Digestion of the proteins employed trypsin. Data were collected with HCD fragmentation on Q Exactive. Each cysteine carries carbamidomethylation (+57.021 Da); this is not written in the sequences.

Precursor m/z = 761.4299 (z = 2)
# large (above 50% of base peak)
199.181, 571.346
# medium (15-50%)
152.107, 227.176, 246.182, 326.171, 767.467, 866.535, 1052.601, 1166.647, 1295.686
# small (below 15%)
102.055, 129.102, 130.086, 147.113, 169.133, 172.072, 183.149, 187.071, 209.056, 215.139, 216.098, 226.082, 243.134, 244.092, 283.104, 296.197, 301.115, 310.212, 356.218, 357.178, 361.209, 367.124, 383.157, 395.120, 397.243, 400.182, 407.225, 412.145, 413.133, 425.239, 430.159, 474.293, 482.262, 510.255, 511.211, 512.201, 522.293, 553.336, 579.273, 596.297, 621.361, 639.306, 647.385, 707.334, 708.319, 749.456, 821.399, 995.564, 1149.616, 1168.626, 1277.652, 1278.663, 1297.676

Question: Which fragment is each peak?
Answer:
y5: 571.35
a2: 199.18
b2: 227.18
y6: 767.47
y2: 246.18
y7: 866.54
PLD internal: 326.17
y9: 1052.60
y10: 1166.65
y11: 1295.69
EVK[Crotonyl] internal: 425.24
y3: 361.21
LE internal: 243.13
y11-NH3: 1278.66
y1: 147.11
LE-CO internal: 215.14
EVK[Crotonyl]P internal: 522.29
EN internal: 244.09
VK[Crotonyl] internal: 296.20
ENG internal: 301.12
EN-H2O internal: 226.08
y1-NH3: 130.09
y1-H2O: 129.10
ENG-H2O internal: 283.10
y5-H2O: 553.34
b3: 356.22
NG internal: 172.07
NGEV internal: 400.18
y10-NH3: 1149.62
y6-H2O: 749.46
GE internal: 187.07
b5-NH3: 510.26
ENGE internal: 430.16
imm(E): 102.06
y4: 474.29
GEVK[Crotonyl] internal: 482.26
LEN internal: 357.18
EN-CO internal: 216.10

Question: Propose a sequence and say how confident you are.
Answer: {"ILENGEVK[Crotonyl]PLDVK": "secure, 99%"}

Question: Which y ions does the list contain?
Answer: y1, y2, y3, y4, y5, y6, y7, y9, y10 and y11.

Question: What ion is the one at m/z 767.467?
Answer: Ion: y6. m/z: 767.467. Corresponds to the last 6 residues (KPLDVK), charge 1+.

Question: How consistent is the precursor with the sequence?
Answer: Computed m/z 761.4298, giving +0.2 ppm error.